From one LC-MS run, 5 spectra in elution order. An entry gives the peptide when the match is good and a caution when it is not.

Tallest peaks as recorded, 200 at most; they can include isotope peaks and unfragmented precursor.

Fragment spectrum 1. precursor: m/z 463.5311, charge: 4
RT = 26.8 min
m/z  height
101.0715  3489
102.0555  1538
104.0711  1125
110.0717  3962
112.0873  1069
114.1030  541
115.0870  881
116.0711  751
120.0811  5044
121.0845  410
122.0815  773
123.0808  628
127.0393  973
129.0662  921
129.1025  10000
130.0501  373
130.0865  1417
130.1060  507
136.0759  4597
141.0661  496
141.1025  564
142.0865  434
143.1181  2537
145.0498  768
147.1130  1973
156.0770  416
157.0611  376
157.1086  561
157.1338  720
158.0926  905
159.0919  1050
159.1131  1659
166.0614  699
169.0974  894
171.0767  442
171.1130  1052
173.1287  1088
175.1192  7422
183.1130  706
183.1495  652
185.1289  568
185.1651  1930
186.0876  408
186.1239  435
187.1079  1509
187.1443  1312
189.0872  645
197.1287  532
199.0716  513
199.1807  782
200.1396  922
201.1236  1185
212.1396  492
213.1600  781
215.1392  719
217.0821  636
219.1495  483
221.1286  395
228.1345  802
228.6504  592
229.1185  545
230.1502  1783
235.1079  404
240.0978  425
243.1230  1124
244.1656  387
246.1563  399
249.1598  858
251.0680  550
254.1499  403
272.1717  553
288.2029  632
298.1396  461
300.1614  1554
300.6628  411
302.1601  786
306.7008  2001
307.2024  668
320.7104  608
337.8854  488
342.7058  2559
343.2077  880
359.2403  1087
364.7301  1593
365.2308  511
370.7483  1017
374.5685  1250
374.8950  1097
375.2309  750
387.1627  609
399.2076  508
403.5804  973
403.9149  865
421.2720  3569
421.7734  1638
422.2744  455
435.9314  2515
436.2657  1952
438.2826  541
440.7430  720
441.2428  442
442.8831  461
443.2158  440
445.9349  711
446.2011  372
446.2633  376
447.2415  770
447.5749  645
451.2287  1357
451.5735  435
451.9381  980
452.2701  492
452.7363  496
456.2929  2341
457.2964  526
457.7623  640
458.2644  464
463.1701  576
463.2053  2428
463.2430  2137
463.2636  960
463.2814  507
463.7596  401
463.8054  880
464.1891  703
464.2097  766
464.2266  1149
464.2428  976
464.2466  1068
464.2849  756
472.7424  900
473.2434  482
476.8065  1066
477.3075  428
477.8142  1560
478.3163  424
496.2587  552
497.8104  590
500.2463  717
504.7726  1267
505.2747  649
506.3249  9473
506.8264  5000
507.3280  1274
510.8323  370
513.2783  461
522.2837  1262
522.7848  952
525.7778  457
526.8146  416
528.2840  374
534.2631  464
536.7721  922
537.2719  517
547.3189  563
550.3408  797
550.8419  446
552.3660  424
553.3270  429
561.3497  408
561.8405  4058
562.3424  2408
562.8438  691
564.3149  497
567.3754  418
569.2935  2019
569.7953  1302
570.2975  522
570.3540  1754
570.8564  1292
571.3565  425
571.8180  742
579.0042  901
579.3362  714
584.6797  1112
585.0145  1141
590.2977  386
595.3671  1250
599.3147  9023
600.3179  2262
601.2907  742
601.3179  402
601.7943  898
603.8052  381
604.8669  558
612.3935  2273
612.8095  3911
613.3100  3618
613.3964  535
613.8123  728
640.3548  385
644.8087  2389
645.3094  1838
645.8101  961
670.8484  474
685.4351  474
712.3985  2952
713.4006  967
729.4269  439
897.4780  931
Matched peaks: y1+ +R (175.12), y5+ (612.39), y5++ (306.70), y6++ +K (370.75), y7++ +T (421.27), y8++ +I (477.81), y9++ +G (506.32), y9+++ (337.89), y10++ +Q (570.35), y15+++ (584.68), b2+ +VL (213.16), b5+ +RDN[+0.9840] (599.31), b5++ (300.16), b6+ +I (712.40), b8+ +QG (897.48), y1-H2O+ (157.11), y1-NH3+ (158.09), y5-NH3+ (595.37), y9-NH3++ (497.81), y10-H2O++ (561.35), y10-NH3++ (561.84), a2+ (185.17), RDN[+0.9840] internal (387.16), PAIR internal (438.28), LRDN[+0.9840] internal (500.25), imm. Q (101.07), imm. R-NH3 (112.09), b5++ isotope (300.66), y5++ isotope (307.20), y7++ isotope (421.77), y7++ 2nd isotope (422.27), y8++ isotope (478.32), y9++ isotope (506.83), y9++ 2nd isotope (507.33), y10-NH3++ isotope (562.34), y10-NH3++ 2nd isotope (562.84), y10++ isotope (570.86), y10++ 2nd isotope (571.36), y15+++ isotope (585.01), b5+ isotope (600.32), b5+ 2nd isotope (601.32), y5+ isotope (613.40), b6+ isotope (713.40)
Peptide call: VLRDN[+0.9840]IQGITKPAIRR - 98%
Mass error: +5.5 ppm
Measured neutral mass: 1850.095 Da

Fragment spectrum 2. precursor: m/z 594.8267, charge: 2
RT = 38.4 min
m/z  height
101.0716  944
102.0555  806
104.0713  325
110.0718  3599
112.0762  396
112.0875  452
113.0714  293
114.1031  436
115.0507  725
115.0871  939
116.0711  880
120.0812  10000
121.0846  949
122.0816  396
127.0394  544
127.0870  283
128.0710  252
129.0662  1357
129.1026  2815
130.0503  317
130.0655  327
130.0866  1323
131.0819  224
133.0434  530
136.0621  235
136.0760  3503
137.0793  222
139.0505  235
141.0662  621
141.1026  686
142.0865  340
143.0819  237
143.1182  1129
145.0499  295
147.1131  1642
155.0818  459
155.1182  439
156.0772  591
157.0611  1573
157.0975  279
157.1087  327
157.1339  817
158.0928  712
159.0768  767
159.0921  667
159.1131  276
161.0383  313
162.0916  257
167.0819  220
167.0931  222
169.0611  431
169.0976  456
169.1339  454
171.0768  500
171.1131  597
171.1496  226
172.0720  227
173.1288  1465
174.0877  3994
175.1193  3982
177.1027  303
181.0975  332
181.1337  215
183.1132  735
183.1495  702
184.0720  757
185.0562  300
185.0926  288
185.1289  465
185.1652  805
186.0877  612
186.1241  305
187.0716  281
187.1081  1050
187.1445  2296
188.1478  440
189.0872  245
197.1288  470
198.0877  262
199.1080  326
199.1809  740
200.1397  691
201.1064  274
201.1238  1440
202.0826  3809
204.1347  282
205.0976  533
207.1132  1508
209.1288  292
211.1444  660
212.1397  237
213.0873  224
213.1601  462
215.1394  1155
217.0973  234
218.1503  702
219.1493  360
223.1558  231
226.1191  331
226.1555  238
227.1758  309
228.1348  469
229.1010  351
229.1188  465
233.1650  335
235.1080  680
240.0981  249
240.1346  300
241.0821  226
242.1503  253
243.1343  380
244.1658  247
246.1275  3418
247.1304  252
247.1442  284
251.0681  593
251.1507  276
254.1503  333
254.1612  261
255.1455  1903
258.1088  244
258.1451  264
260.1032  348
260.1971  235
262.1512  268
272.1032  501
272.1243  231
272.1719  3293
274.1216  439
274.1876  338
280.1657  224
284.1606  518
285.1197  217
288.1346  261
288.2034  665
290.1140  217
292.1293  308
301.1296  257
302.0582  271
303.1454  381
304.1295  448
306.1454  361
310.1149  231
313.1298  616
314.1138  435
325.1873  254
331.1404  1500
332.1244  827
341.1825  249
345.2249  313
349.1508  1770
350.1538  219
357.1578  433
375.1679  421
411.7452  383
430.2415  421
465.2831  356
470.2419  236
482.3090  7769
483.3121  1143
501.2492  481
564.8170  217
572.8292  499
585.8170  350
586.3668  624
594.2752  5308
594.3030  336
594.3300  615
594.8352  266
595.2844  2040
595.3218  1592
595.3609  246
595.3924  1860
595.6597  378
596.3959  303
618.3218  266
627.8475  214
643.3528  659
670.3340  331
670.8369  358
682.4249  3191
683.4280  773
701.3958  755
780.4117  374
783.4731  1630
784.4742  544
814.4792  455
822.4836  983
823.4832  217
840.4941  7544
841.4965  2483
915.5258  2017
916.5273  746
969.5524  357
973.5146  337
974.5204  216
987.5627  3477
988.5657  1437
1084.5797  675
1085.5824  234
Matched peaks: y1+ +R (175.12), y2+ +V (274.19), y3+ +A (345.22), y5+ +QL (586.37), y6+ +D (701.40), y7+ +L (814.48), y8+ +T (915.53), b2+ +C[+57.0215]I (274.12), b3+ +T (375.17), y1-H2O+ (157.11), y1-NH3+ (158.09), b3-H2O+ (357.16), b4-H2O+ (470.24), a1+ (133.04), a2+ (246.13), prec-H2O++ (585.82), imm. Q (101.07), imm. R-NH3 (112.09), a2+ isotope (247.13), y8+ isotope (916.53)
Peptide call: C[+57.0215]ITLDQLAVR - 65%
Measured neutral mass: 1187.639 Da

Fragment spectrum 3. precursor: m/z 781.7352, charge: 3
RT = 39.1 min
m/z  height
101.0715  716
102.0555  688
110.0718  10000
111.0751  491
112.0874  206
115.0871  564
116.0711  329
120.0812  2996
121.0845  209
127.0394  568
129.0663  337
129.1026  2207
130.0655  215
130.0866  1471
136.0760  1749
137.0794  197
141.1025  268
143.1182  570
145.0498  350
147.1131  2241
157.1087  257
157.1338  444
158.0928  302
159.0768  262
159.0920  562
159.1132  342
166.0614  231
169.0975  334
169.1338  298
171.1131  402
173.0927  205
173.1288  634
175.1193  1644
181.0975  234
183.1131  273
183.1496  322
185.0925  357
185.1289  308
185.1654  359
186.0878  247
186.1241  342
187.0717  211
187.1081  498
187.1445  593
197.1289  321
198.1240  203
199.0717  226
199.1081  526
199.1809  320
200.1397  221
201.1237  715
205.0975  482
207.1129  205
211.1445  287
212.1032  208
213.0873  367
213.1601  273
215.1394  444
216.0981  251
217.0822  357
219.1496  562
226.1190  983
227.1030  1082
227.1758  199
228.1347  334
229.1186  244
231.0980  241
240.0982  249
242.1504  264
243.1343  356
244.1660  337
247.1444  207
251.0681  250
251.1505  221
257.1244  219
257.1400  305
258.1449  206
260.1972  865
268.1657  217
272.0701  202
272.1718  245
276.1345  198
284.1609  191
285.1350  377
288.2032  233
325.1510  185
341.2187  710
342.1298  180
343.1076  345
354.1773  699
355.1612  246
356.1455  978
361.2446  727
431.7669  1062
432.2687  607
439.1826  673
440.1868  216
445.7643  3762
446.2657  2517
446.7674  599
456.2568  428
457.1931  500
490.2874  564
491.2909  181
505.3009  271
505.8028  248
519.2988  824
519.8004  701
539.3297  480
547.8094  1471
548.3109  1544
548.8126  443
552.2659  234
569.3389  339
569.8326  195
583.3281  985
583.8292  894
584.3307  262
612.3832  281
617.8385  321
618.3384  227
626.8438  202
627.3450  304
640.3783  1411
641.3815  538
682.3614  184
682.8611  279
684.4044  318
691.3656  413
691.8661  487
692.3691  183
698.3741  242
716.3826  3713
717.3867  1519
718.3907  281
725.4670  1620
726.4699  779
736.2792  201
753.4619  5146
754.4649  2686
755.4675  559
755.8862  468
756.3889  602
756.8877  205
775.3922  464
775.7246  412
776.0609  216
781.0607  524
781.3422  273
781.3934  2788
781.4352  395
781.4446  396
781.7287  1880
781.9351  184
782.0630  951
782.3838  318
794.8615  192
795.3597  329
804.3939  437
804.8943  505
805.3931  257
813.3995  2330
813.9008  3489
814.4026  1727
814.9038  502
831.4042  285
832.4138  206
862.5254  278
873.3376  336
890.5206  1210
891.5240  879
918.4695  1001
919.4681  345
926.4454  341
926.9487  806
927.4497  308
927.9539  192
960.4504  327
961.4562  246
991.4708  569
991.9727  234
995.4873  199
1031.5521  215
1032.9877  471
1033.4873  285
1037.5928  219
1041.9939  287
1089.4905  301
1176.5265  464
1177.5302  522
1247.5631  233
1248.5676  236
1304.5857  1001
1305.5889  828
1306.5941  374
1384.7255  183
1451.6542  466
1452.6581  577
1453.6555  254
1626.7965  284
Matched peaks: y1+ +K (147.11), y2+ +I (260.20), y3+ +T (361.24), y4+ +E (490.29), y6+ +PE (716.38), y7+ +D (831.40), y8+ +E (960.45), y9+ +Q[+0.9840] (1089.49), y10+ +S (1176.53), y11+ +A (1247.56), y12+ +G (1304.59), y13+ +F (1451.65), y14++ +H (794.86), b4+ (456.26), b5+ +I (569.34), b6+ +A (640.38), b7+ +L (753.46), b8+ +H (890.52), b8++ (445.76), b9+ +F (1037.59), b9++ (519.30), b10++ +G (547.81), b11++ +A (583.33), b12++ +S (626.84), b13++ +Q[+0.9840] (691.37), b14++ +E (755.89), b15++ +D (813.40), b17++ +PE (926.45), y1-H2O+ (129.10), y1-NH3+ (130.09), y6-H2O+ (698.37), b12-H2O++ (617.84), b13-H2O++ (682.36), b15-H2O++ (804.39), b15-NH3++ (804.89), b19-NH3++ (1032.99), a6+ (612.38), a7+ (725.47), a8+ (862.53), prec-NH3+++ (775.39), prec+++ (781.06), GA-CO internal (101.07), GA internal (129.07), LG-CO internal (143.12), IA-CO internal (157.13), AS internal (159.08), LG internal (171.11), DP-CO internal (185.09), IA internal (185.13), GE internal (187.07), TI-CO internal (187.14), TI-H2O internal (197.13), SQ[+0.9840]-H2O internal (199.07), PE-CO internal (199.11), FG internal (205.10), DP internal (213.09), TI internal (215.14), GAS internal (216.10), SQ[+0.9840] internal (217.08), PE internal (227.10), ET internal (231.10), EI internal (243.13), LH internal (251.15), HF-CO internal (257.14), FGA internal (276.13), HF internal (285.14), EDP internal (342.13), PEE internal (356.15), PEET internal (457.19), imm. E (102.06), imm. H (110.07), imm. R-NH3 (112.09), imm. F (120.08), imm. H isotope (111.08), imm. F isotope (121.08), b8++ isotope (446.27), b8++ 2nd isotope (446.77), y4+ isotope (491.29), b9++ isotope (519.80), b10++ isotope (548.31), b10++ 2nd isotope (548.81), b11++ isotope (583.83), b11++ 2nd isotope (584.33), b12-H2O++ isotope (618.34), b12++ isotope (627.35), b6+ isotope (641.38), b13-H2O++ isotope (682.86), b13++ isotope (691.87), b13++ 2nd isotope (692.37), y6+ isotope (717.39), y6+ 2nd isotope (718.39), a7+ isotope (726.47), b7+ isotope (754.46), b7+ 2nd isotope (755.47), b14++ isotope (756.39), b14++ 2nd isotope (756.89), prec-NH3+++ isotope (775.72), prec-NH3+++ 2nd isotope (776.06), prec+++ isotope (781.39), prec+++ 2nd isotope (781.73), prec+++ 3rd isotope (782.06), y14++ isotope (795.36), b15-NH3++ isotope (805.39), b15++ isotope (813.90), b15++ 2nd isotope (814.40), b15++ 3rd isotope (814.90), y7+ isotope (832.41), b8+ isotope (891.52), b17++ isotope (926.95), b17++ 2nd isotope (927.45), b17++ 3rd isotope (927.95), y8+ isotope (961.46), b19-NH3++ isotope (1033.49), y10+ isotope (1177.53), y11+ isotope (1248.57), y12+ isotope (1305.59), y12+ 2nd isotope (1306.59), y13+ isotope (1452.66), y13+ 2nd isotope (1453.66)
Peptide call: RLGEIALHFGASQ[+0.9840]EDPEETIK as its M+2 isotope - 90%
Measured neutral mass: 2342.184 Da (M+2 peak)

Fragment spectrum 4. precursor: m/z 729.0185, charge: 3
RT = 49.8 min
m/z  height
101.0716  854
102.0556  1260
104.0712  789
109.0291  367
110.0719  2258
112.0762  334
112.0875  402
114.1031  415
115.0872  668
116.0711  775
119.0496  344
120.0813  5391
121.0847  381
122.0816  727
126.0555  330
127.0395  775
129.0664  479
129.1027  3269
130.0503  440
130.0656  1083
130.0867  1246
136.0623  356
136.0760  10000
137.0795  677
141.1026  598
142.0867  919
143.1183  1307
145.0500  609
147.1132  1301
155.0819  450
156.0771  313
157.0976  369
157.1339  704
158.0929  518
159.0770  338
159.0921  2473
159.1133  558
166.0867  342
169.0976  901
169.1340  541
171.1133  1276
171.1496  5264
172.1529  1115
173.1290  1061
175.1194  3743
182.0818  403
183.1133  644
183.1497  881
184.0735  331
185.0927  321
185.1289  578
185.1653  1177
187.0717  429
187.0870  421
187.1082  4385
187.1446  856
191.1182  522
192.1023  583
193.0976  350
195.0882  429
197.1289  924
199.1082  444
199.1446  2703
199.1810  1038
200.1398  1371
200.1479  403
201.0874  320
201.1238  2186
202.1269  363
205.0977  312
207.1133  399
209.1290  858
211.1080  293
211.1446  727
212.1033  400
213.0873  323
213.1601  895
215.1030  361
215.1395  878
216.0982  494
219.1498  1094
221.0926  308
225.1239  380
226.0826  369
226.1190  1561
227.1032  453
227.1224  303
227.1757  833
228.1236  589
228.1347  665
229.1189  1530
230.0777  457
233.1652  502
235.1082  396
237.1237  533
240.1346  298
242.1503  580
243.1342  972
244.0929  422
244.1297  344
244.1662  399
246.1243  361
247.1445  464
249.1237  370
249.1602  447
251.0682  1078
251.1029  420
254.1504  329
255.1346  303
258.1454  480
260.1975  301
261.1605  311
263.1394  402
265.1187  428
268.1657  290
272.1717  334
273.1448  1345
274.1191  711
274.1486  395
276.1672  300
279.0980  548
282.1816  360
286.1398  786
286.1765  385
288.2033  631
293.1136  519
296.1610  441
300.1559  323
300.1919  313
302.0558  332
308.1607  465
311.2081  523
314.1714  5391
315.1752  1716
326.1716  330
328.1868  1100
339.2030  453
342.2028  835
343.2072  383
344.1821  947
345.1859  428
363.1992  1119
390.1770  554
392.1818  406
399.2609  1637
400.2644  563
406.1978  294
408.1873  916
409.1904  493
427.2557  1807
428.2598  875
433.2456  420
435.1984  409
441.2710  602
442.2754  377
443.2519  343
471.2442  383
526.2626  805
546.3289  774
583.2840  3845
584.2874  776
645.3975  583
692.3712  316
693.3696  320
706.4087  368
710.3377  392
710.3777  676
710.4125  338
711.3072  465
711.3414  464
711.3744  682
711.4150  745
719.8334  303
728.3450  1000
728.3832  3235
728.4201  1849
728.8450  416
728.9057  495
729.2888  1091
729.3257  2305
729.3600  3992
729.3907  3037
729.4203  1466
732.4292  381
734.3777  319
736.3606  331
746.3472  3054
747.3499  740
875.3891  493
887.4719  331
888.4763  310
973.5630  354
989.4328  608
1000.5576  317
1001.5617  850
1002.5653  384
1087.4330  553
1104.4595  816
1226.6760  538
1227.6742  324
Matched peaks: y1+ +R (175.12), y2+ +T (276.17), y3+ +S (363.20), y4+ +Y (526.26), y5+ +G (583.28), y6+ +Y (746.35), y7+ +E (875.39), y8+ +N (989.43), y9+ +D (1104.46), b2+ +FV (247.14), b3+ +K[+58.0055] (433.25), b4+ +L (546.33), b5+ +V (645.40), b6+ +S (732.43), y1-NH3+ (158.09), y3-H2O+ (345.19), y9-NH3+ (1087.43), b11-H2O++ (711.34), a2+ (219.15), LVS-H2O internal (282.18), LVS internal (300.19), VK[+58.0055]L internal (399.26), imm. E (102.06), imm. R-NH3 (112.09), imm. F (120.08), imm. Y (136.08), imm. W (159.09), imm. F isotope (121.08), imm. Y isotope (137.08), VK[+58.0055]L internal isotope (400.26), y5+ isotope (584.29), y6+ isotope (747.35)
Peptide call: FVK[+58.0055]LVSWYDNEYGYSTR - 70%
Measured neutral mass: 2184.034 Da

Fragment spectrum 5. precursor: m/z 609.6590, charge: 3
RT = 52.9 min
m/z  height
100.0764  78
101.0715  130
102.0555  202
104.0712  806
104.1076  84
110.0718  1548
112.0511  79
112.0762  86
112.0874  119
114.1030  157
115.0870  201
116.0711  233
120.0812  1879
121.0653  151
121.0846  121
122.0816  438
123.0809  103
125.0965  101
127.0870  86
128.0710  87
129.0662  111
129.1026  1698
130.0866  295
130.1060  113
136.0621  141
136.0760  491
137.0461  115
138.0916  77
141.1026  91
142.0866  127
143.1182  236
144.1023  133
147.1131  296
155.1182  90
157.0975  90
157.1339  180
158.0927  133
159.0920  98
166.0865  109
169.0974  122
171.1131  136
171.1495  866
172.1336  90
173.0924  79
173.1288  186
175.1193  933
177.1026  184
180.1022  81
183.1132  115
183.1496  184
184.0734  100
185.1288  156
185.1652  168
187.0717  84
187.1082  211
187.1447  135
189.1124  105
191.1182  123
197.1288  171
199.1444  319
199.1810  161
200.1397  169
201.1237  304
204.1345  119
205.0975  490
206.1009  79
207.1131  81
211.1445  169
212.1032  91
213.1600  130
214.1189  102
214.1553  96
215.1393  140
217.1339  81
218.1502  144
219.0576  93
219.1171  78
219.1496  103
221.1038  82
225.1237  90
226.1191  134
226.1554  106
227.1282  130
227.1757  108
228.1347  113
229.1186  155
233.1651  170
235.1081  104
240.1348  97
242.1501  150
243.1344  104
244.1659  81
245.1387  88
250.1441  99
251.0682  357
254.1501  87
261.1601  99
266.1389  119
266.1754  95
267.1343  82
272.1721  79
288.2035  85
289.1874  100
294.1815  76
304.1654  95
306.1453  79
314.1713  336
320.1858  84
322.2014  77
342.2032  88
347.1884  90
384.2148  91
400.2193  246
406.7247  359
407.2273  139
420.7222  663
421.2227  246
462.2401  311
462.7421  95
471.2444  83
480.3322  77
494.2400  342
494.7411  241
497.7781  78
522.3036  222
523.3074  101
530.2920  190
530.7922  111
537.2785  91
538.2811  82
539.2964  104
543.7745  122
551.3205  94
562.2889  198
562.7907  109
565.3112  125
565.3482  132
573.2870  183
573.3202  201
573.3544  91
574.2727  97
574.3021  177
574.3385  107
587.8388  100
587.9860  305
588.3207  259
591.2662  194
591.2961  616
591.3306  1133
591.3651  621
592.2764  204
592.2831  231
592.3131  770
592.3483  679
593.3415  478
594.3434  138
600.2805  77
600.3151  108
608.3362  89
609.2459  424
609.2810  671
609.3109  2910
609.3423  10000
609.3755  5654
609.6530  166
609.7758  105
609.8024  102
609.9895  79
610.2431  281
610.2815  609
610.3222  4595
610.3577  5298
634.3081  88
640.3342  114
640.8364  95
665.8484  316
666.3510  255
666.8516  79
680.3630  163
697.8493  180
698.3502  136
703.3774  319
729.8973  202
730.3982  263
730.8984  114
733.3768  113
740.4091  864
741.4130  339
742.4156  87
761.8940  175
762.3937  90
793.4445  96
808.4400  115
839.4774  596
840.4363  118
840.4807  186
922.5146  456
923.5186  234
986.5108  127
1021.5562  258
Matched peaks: y1+ +R (175.12), y2+ +I (288.20), y4+ +SF (522.30), y5+ +A (593.34), y6+ +F (740.41), y7+ +V (839.48), y8+ +M[+15.9949] (986.51), y9++ +H (562.29), y11++ +GV (640.33), y12++ +N[+0.9840] (697.85), y13++ +K (761.89), b2+ +FG (205.10), b3+ +V (304.17), b7+ (703.38), b8+ +H (840.44), b8++ (420.72), b9++ +M[+15.9949] (494.24), b10++ +V (543.77), y1-NH3+ (158.09), y8-CH4SO+ (922.51), y9-CH4SO++ (530.29), y11-CH4SO++ (608.34), y12-CH4SO++ (665.85), y13-CH4SO++ (729.90), a2+ (177.10), prec-CH4SO+++ (587.99), FAS internal (306.15), GVKN[+0.9840] internal (400.22), imm. H (110.07), imm. R-NH3 (112.09), imm. F (120.08), imm. F isotope (121.08), b2+ isotope (206.10), b8++ isotope (421.22), b9++ isotope (494.74), y4+ isotope (523.31), y9-CH4SO++ isotope (530.79), y9++ isotope (562.79), prec-CH4SO+++ isotope (588.32), y5+ isotope (594.34), y11++ isotope (640.84), y12-CH4SO++ isotope (666.35), y12-CH4SO++ 2nd isotope (666.85), y12++ isotope (698.35), y13-CH4SO++ isotope (730.40), y13-CH4SO++ 2nd isotope (730.90), y6+ isotope (741.41), y6+ 2nd isotope (742.42), y13++ isotope (762.39), y7+ isotope (840.48), y8-CH4SO+ isotope (923.52)
Peptide call: FGVKN[+0.9840]GVHM[+15.9949]VFASFIR as its M+1 isotope - 90%
Measured neutral mass: 1825.955 Da (M+1 peak)

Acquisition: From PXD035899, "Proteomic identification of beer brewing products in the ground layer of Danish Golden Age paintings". Palaeoproteomic analysis of the ground layer of canvas paintings from the Danish Golden Age, to identify the protein-based materials used. Samples from ten paintings were digested and measured by LC-MS/MS alongside laboratory blanks, and the data were also processed with a metabolomics workflow. Experimental condition: material: painting ground layer (canvas). Protease: trypsin. Mass spectrometer Q Exactive HF, fragmentation HCD.